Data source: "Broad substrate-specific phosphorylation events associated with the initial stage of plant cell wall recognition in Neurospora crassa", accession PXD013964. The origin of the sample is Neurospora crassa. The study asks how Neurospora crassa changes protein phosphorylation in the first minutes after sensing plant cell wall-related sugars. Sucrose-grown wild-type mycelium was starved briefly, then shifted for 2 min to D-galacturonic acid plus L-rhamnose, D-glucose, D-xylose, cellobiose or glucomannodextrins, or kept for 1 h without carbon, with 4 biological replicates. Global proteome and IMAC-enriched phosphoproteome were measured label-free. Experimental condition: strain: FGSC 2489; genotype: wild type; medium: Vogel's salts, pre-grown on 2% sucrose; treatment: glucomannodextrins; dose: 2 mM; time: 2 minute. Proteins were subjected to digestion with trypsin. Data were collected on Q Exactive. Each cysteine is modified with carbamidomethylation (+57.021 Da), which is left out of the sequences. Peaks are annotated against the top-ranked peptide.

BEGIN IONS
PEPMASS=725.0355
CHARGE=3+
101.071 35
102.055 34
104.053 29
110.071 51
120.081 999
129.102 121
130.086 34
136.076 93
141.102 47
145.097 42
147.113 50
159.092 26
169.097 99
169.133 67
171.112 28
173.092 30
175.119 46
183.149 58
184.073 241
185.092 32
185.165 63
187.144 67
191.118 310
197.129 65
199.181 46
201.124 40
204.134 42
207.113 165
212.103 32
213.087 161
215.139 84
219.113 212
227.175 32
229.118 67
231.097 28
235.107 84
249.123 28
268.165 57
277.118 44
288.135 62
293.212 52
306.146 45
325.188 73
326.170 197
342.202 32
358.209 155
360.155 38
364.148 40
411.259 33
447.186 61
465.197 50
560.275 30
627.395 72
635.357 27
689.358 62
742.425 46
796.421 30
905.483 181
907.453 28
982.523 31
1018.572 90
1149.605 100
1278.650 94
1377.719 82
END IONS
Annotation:
147.113 y1
204.134 y2
358.209 y4
627.395 y6
742.425 y7
905.483 y8
1018.572 y9
1149.605 y10
1278.650 y11
1377.719 y12
689.358 y12(2+)
796.421 y14(2+)
219.113 b2
306.146 b3
129.102 y1-18
130.086 y1-17
288.135 b3-18
191.118 a2
187.144 int TI-28
197.129 int TI-18
201.124 int VE-28
207.113 int SF-28
212.103 int PGG
213.087 int ET-18
215.139 int TI
229.118 int VE
231.097 int ET
235.107 int SF
249.123 int FE-28
268.165 int LPG
277.118 int FE
325.188 int LPGG
342.202 int IVE
364.148 int SFE
465.197 int SFET
102.055 immonium E
104.053 immonium M
120.081 immonium F
136.076 immonium Y
Leading candidate: FASFETIVEMIYDRLPGGK (prob. 99%)
Elemental formula: C100H153N23O29S
Monoisotopic mass: 2172.0925 Da
Mass error: -3.6 ppm
Bond coverage: 13 of 18
Protein's organism: Neurospora crassa
Neutral mass: 2172.085 Da